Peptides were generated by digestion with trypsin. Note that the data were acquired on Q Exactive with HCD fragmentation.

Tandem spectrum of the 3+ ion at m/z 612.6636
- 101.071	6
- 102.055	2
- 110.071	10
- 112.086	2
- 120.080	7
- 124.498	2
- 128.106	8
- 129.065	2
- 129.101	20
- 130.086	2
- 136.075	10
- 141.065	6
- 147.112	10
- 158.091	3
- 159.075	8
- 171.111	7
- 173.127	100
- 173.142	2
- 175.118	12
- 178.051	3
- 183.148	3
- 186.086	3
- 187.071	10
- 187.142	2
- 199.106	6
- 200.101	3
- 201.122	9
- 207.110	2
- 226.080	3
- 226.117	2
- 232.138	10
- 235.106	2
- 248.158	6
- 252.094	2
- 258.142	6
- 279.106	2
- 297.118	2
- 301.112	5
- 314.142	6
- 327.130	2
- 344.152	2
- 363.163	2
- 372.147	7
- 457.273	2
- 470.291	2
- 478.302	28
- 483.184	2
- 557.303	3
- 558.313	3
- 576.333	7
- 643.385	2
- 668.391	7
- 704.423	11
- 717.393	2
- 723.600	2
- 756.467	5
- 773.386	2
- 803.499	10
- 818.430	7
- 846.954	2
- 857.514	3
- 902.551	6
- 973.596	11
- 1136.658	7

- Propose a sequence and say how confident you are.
  SLGENAQYAVVKNTLTK
Conf.: 99%
Other candidates: -

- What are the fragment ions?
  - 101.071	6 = immonium Q
- 102.055	2 = immonium E
- 110.071	10 = ?
- 112.086	2 = ?
- 120.080	7 = ?
- 124.498	2 = ?
- 128.106	8 = ?
- 129.065	2 = ?
- 129.101	20 = y1-H2O
- 130.086	2 = y1-NH3
- 136.075	10 = immonium Y
- 141.065	6 = ?
- 147.112	10 = y1
- 158.091	3 = int(NA-CO)
- 159.075	8 = int(GE-CO)
- 171.111	7 = int(LG)
- 173.127	100 = a2
- 173.142	2 = ?
- 175.118	12 = ?
- 178.051	3 = ?
- 183.148	3 = ?
- 186.086	3 = int(NA)
- 187.071	10 = int(GE)
- 187.142	2 = ?
- 199.106	6 = ?
- 200.101	3 = int(AQ)
- 201.122	9 = b2
- 207.110	2 = int(YA-CO)
- 226.080	3 = ?
- 226.117	2 = ?
- 232.138	10 = ?
- 235.106	2 = int(YA)
- 248.158	6 = y2
- 252.094	2 = ?
- 258.142	6 = b3
- 279.106	2 = ?
- 297.118	2 = ?
- 301.112	5 = int(GEN)
- 314.142	6 = int(NAQ)
- 327.130	2 = ?
- 344.152	2 = ?
- 363.163	2 = int(AQY)
- 372.147	7 = int(GENA)
- 457.273	2 = int(KNTL)
- 470.291	2 = ?
- 478.302	28 = y9-H2O++
- 483.184	2 = ?
- 557.303	3 = ?
- 558.313	3 = y5-H2O
- 576.333	7 = y5
- 643.385	2 = ?
- 668.391	7 = ?
- 704.423	11 = y6
- 717.393	2 = ?
- 723.600	2 = ?
- 756.467	5 = ?
- 773.386	2 = ?
- 803.499	10 = y7
- 818.430	7 = y15++
- 846.954	2 = ?
- 857.514	3 = ?
- 902.551	6 = y8
- 973.596	11 = y9
- 1136.658	7 = y10

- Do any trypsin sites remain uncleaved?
  missed=1; after K12.

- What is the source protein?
  Large ribosomal subunit protein uL10 (rplJ, P41103), residues 42 to 58.

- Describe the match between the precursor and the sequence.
  The calculated m/z equals 612.6669; accordingly, the error equals -5.4 ppm.

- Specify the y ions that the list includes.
  y1, y2, y5, y6, y7, y8, y9, y10 and y15.